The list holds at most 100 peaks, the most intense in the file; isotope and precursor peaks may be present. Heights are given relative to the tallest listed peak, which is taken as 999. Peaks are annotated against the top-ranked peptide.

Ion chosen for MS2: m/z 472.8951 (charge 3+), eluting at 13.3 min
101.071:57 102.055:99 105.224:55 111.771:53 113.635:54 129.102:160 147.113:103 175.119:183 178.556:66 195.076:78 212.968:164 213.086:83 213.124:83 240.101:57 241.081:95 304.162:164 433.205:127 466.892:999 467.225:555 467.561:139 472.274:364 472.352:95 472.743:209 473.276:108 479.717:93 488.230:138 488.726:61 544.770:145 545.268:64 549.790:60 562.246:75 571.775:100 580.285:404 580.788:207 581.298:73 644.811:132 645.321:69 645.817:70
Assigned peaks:
y1 +R	175.12
y2 +E	304.16
y3 +E	433.21
y4 +E	562.25
y7^2 +RQE	488.23
y8^2 +L	544.77
y9^2 +A	580.29
y10^2 +E	644.81
y7-NH3^2	479.72
y9-NH3^2	571.78
b2-H2O	240.10
b2-NH3	241.08
a1	101.07
p-H2O^3	466.89
immonium E	102.06
p-H2O^3 13C	467.23
p-H2O^3 13C2	467.56
y8^2 13C	545.27
y9^2 13C	580.79
Potential peptides: {"QEALRQEEEER": 0.99}
PTMs: none; Molecular formula: C56H93N19O24; Backbone bonds with an ion: 8 of 10; Measured neutral mass: 1415.663 Da

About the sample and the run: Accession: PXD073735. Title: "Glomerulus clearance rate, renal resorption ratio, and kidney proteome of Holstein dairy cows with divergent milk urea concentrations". The sample was sourced from Bos taurus. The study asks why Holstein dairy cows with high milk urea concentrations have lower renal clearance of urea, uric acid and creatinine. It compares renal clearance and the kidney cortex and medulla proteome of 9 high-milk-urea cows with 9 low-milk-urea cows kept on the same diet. Protease: trypsin. Mass spectrometer: Q Exactive HF.